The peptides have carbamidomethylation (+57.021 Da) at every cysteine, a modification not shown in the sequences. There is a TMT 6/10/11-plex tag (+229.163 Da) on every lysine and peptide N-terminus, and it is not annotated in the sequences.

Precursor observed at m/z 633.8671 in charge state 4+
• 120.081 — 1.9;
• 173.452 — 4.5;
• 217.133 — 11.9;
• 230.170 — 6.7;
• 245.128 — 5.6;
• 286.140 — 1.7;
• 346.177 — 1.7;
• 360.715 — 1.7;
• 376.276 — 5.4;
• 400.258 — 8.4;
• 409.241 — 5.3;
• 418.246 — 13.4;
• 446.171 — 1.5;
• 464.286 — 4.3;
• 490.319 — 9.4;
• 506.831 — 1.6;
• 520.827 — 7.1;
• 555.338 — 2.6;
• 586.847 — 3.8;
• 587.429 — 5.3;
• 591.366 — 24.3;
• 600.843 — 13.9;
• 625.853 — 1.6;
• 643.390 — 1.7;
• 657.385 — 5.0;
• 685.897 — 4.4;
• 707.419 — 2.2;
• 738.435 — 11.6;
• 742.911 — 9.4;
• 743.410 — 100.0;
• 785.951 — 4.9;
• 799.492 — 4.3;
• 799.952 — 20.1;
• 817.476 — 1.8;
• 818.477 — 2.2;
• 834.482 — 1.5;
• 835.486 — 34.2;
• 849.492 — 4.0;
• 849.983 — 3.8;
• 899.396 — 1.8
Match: KPDQLCLGDLVPFTNK, 0.99
Modifications: only the fixed ones | Precursor error: +0.1 ppm | Share of listed intensity explained: 87% | Residues whose order the peaks leave open: P2-D3
Peak assignments: 120.081 is imm(F); 217.133 is int. PF-CO; 230.170 is tag ion; 245.128 is int. PF; 286.140 is int. LGD; 346.177 is int. PFT; 360.715 is y4-H2O^2; 376.276 is y1; 400.258 is b3^2; 409.241 is y5-H2O^2; 418.246 is y5^2; 446.171 is int. CLGD; 464.286 is b4^2; 490.319 is y2; 520.827 is b5^2; 587.429 is b1; 591.366 is y3; 600.843 is b6^2; 657.385 is b7^2; 685.897 is b8^2; 738.435 is y4; 743.410 is b9^2; 799.952 is b10^2; 817.476 is y5-H2O; 835.486 is y5; 849.492 is b11^2

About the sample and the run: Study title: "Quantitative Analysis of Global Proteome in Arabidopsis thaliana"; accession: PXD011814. Taxon: Arabidopsis thaliana. Sample details: material: seedling. Proteolysis: trypsin. Acquired on Q Exactive with HCD.